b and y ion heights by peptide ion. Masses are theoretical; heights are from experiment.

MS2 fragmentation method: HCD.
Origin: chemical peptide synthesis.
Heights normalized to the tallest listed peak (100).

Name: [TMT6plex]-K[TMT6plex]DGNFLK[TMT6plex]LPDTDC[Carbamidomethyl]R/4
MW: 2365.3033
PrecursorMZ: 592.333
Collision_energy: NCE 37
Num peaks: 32
175.119 8 y1
294.218 3 b1^2
335.150 100 y2
351.731 30 b2^2
380.242 2 b3^2
382.156 1 y6^2
437.263 10 b4^2
450.177 1 y3
497.648 23 b7^3
510.798 11 b5^2
535.343 20 b8^3
551.224 22 y4
567.340 10 b6^2
587.428 1 b1
606.036 29 b10^3
617.327 2 y8^2
639.719 2 b11^3
666.251 3 y5
673.869 2 y9^2
678.061 54 b12^3
702.455 2 b2
731.404 5 b13^3
745.969 5 b7^2
747.403 3 y10^2
763.304 23 y6
802.511 3 b8^2
832.935 9 y12^2
873.519 3 b4
876.388 6 y7
890.448 2 y13^2
1020.588 3 b5
1133.672 2 b6

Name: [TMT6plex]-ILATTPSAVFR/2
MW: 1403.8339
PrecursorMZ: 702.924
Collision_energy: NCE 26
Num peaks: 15
175.119 27 y1
322.187 5 y2
343.254 81 b1
456.338 44 b2
527.375 29 b3
628.423 11 b4
676.378 23 y6
729.471 29 b5
777.425 16 y7
878.473 32 y8
949.510 42 y9
984.593 14 b8
1062.594 100 y10
1083.661 17 b9
1230.729 17 b10

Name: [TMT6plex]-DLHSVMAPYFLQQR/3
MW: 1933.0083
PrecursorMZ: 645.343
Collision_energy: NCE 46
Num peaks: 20
175.119 34 y1
298.174 68 b3^2
303.178 5 y2
341.690 60 b4^2
345.197 70 b1
346.198 5 y5^2
391.224 6 b5^2
431.236 6 y3
456.744 1 b6^2
458.281 100 b2
544.320 10 y4
595.340 22 b3
682.372 17 b4
691.389 15 y5
781.441 4 b5
854.452 12 y6
912.481 2 b6
951.505 17 y7
1022.542 4 y8
1153.582 4 y9

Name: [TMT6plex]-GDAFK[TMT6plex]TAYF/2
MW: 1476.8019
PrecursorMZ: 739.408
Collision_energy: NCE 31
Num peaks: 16
287.192 6 b1
329.150 4 y2
402.219 55 b2
473.256 14 b3
489.295 33 b5^2
539.818 40 b6^2
575.337 100 b7^2
620.324 16 b4
656.869 99 b8^2
858.492 13 y5
977.582 3 b5
1005.561 9 y6
1076.598 33 y7
1078.630 6 b6
1149.667 2 b7
1191.625 5 y8

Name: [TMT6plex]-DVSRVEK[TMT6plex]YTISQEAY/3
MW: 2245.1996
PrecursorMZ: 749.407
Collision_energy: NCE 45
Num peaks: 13
182.081 81 y1
253.118 14 y2
344.203 15 b4^2
345.197 100 b1
444.266 31 b2
531.298 13 b3
636.887 6 b7^2
687.399 6 b4
718.419 6 b8^2
768.943 11 b9^2
825.485 4 b10^2
869.001 4 b11^2
915.510 17 b6

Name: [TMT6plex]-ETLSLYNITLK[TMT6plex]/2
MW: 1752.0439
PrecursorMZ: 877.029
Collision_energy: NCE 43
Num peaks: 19
359.213 90 b1
376.276 96 y1
460.260 87 b2
489.360 39 y2
573.345 55 b3
590.407 50 y3
660.377 100 b4
703.492 17 y4
773.461 46 b5
817.534 16 y5
936.524 26 b6
980.598 12 y6
1050.567 32 b7
1093.682 4 y7
1163.651 9 b8
1180.714 6 y8
1264.699 4 b9
1293.798 2 y9
1394.846 2 y10

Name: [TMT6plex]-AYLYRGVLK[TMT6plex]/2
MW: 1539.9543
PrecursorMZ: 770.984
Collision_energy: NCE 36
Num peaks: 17
301.207 36 b1
376.276 100 y1
401.279 7 y5^2
464.271 35 b2
477.274 30 b6^2
489.360 26 y2
577.355 84 b3
583.350 12 b8^2
620.884 9 y8^2
645.450 40 y4
740.418 24 b4
896.519 24 b5
964.614 10 y6
1052.609 8 b7
1077.698 10 y7
1165.693 20 b8
1240.761 26 y8

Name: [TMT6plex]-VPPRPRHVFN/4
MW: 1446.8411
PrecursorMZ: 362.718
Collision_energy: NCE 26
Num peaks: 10
133.061 24 y1
280.129 3 y2
329.239 7 b1
340.226 6 b4^2
357.224 42 b7^3
390.247 90 b8^3
439.270 100 b9^3
466.803 11 b6^2
535.333 4 b7^2
584.867 5 b8^2

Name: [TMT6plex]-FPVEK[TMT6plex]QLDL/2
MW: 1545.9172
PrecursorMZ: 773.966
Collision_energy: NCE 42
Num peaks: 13
247.129 2 y2
377.239 100 b1
474.291 11 b2
530.334 8 b5^2
573.360 13 b3
594.363 11 b6^2
650.905 4 b7^2
702.402 15 b4
708.419 9 b8^2
845.529 12 y5
974.572 8 y6
1073.640 3 y7
1170.693 22 y8

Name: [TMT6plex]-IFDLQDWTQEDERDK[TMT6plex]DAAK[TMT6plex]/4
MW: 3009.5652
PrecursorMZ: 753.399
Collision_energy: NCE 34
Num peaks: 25
343.254 30 b1
376.276 21 y1
421.259 9 y7^3
464.273 70 y8^3
495.821 34 y5^2
502.616 7 y9^3
518.350 60 y3
545.630 6 y10^3
553.335 9 y6^2
605.350 70 b3
621.999 21 y12^3
633.377 6 y4
684.025 100 y13^3
695.906 20 y8^2
718.434 27 b4
802.748 41 y16^3
831.748 87 b16^3
846.492 9 b5
890.113 47 y18^3
932.494 47 y12^2
953.463 27 b13^2
961.519 71 b6
1010.976 26 b14^2
1025.534 19 y13^2
1083.047 11 y14^2

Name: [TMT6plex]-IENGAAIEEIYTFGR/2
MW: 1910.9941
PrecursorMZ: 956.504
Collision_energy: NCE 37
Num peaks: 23
175.119 43 y1
232.140 12 y2
343.254 86 b1
379.209 15 y3
472.297 67 b2
480.257 19 y4
586.340 28 b3
714.398 53 b5
756.404 46 y6
785.435 100 b6
898.520 48 b7
1014.489 21 y8
1027.562 39 b8
1127.573 15 y9
1156.605 71 b9
1198.610 27 y10
1269.689 37 b10
1326.669 34 y12
1432.752 7 b11
1440.712 39 y13
1533.800 5 b12
1569.754 54 y14
1737.890 13 b14

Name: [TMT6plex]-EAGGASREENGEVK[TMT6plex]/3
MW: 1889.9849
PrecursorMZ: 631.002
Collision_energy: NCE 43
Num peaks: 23
359.213 54 b1
376.276 100 y1
429.735 17 b7^2
430.250 24 b2
475.344 62 y2
487.271 15 b3
494.256 7 b8^2
544.293 38 b4
558.778 15 b9^2
604.387 15 y3
615.330 63 b5
615.799 7 b10^2
638.838 4 y9^2
644.310 11 b11^2
661.408 44 y4
674.357 9 y10^2
702.362 20 b6
708.831 44 b12^2
731.378 14 y12^2
766.897 47 y13^2
775.451 28 y5
904.494 11 y6
1033.536 9 y7

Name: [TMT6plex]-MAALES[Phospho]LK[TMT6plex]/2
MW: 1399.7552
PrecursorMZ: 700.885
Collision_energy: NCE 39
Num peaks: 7
361.211 51 b1
376.276 100 y1
432.248 51 b2
489.360 35 y2
503.285 74 b3
616.369 44 b4
745.412 27 b5

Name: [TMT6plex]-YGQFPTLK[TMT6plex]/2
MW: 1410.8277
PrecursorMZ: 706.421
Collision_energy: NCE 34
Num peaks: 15
344.234 1 y4^2
376.276 42 y1
393.234 33 b1
450.255 15 b2
489.360 13 y2
578.314 50 b3
590.407 5 y3
687.460 100 y4
725.382 55 b4
822.435 1 b5
834.529 21 y5
923.482 7 b6
962.587 5 y6
1019.609 21 y7
1036.567 9 b7